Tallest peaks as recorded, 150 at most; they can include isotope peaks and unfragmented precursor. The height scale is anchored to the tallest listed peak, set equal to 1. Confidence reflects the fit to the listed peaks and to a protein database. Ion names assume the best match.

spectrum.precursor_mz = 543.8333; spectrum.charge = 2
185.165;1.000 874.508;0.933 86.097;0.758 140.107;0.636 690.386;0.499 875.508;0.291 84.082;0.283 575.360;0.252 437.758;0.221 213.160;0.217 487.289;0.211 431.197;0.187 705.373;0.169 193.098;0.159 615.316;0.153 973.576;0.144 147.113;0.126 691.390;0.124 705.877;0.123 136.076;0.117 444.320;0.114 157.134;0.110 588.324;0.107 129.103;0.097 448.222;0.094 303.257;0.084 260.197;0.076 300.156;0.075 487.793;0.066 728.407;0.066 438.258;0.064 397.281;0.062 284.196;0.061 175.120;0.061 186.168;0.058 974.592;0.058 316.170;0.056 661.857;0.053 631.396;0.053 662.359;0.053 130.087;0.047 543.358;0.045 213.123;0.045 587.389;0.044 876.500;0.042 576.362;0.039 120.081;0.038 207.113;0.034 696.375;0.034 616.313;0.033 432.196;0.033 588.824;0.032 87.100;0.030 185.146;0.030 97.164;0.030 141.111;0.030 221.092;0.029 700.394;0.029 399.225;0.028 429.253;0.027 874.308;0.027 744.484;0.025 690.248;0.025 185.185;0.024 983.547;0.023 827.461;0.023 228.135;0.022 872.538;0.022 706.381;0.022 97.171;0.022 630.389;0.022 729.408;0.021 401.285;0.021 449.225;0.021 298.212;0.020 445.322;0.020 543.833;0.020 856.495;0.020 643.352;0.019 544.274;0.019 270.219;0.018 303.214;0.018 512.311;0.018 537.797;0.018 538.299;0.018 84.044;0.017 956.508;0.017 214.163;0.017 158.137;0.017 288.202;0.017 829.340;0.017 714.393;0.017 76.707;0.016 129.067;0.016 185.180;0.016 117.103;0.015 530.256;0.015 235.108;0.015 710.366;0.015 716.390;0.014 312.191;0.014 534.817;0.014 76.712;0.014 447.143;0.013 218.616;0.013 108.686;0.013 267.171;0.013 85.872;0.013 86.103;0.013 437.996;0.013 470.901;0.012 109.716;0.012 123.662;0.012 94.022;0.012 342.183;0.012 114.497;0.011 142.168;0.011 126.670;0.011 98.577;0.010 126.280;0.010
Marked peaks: y1 = 147.113, y2 = 260.197, y3 = 444.320, y4 = 575.360, y5 = 690.386, y6 = 874.508, y6 2+ = 437.758, y7 = 973.576, y7 2+ = 487.289, b2 = 213.160, b3 = 397.281, b4 = 512.311, b5 = 643.352, y1-H2O = 129.103, y1-NH3 = 130.087, y6-H2O = 856.495, a2 = 185.165, precursor 2+ = 543.833, internal K(prop)I-CO = 270.219, internal VK(prop) = 284.196, internal K(prop)I = 298.212, internal K(prop)D = 300.156, internal MK(prop) = 316.170, internal VK(prop)D = 399.225, internal MK(prop)I = 429.253, internal K(prop)DM = 431.197, internal K(prop)DMK(prop) = 615.316, imm(K-NH3) = 84.082, imm(L/I) = 86.097, imm(L/I) M+1 = 87.100, a2 M+1 = 186.168, b2 M+1 = 214.163, y6 2+ M+1 = 438.258, y3 M+1 = 445.322, y7 2+ M+1 = 487.793, y4 M+1 = 576.362, internal K(prop)DMK(prop) M+1 = 616.313, y5 M+1 = 691.390, y6 M+1 = 875.508
Shortlist:
#1 LVK(prop)DMK(prop)IK, probability 90%
Elemental formula: C50H91N11O13S | Calculated monoisotopic mass: 1085.6519 Da | Intensity explained: 66% | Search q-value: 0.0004 | Source protein: Small ribosomal subunit protein uS5 (RPS2, P15880) | Location: 69-76 | Observed mass: 1085.652 Da | Residues whose order the peaks leave open: none

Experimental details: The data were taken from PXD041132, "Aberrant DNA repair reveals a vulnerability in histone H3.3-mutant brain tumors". The sample analysed here came from Homo sapiens. Sample conditions: strain: U2OS; material: cells (histone gel bands from total extract). Proteolytic enzyme: trypsin. Instrument = Q Exactive HF; fragmentation = HCD.